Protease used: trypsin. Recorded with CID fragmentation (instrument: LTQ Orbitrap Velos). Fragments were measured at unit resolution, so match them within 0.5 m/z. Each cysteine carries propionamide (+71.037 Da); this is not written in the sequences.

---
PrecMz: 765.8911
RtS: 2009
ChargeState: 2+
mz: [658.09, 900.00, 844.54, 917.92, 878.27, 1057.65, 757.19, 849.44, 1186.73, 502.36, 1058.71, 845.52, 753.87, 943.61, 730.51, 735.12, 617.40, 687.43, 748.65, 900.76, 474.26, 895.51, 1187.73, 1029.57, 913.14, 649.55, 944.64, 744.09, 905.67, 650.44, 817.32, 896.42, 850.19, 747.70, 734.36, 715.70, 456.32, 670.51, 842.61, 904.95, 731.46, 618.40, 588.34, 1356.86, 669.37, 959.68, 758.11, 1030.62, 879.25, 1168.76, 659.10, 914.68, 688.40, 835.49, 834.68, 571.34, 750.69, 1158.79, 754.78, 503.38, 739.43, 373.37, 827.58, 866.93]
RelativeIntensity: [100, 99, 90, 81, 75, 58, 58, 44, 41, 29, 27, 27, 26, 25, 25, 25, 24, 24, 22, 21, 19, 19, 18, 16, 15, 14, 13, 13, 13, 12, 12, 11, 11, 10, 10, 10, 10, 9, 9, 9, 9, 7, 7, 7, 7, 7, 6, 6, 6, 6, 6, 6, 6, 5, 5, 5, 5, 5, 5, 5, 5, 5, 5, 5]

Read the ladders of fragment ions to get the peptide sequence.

The precursor ion at m/z 765.8911 carries charge 2+, so its neutral mass is 1529.768 Da.

y series, C-terminal end first, starting from the mass of water plus a proton (19.018):
y 373.37: +354.35 = a gap, not read here
y 502.36: +128.99 = E
y 617.40: +115.04 = D
y 730.51: +113.11 = L/I
y 844.54: +114.03 = N
y 943.61: +99.07 = V
y 1057.65: +114.04 = N
y 1186.73: +129.08 = E
Mass difference, last y ion to MH+: 344.04 = a gap, not read here

From a start of one proton (1.007), the b ions read from the N-terminal end:
b 474.26: +473.25 = a gap, not read here
b 588.34: +114.08 = N
b 687.43: +99.09 = V
b 914.68: +227.25 = perhaps A + R, or K/Q + V, or L/I + N (order unknown)
b 1029.57: +114.89 = D
b 1158.79: +129.22 = E
b 1356.86: +198.07 = perhaps P + T, or V + V (order unknown)
Interval from the last b ion to the full peptide (MH+ less H2O): 155.90 = R

That gives [gap 344.04]ENVNLDE[gap 198.07]R; these steps do not settle the rest. I and L are not distinguished.

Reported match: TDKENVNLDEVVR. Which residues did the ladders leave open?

TDK weighs 344.170, for the gap of 344.04.
VV weighs 198.137, for the gap of 198.07.
Total: 1529.769 Da calculated, 1529.768 Da from the precursor.

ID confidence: 99%
Matched peaks: y3 +VVR = 373.37; y4 +E = 502.36; y5 +D = 617.40; y6 +L = 730.51; y7 +N = 844.54; y8 +V = 943.61; y9 +N = 1057.65; y10 +E = 1186.73; y11 2+ +K = 658.09; y12 2+ +D = 715.70; b4 = 474.26; b5 +N = 588.34; b6 +V = 687.43; b8 +NL = 914.68; b9 +D = 1029.57; b10 +E = 1158.79; b12 +VV = 1356.86; y7-NH3 = 827.58; y10-H2O = 1168.76; b4-H2O = 456.32; b5-NH3 = 571.34; b6-H2O = 669.37; p-H2O 2+ = 757.19; y4 isotope = 503.38; y5 isotope = 618.40; b6 isotope = 688.40; y6 isotope = 731.46; y7 isotope = 845.52; y8 isotope = 944.64; b9 isotope = 1030.62; y9 isotope = 1058.71; y10 isotope = 1187.73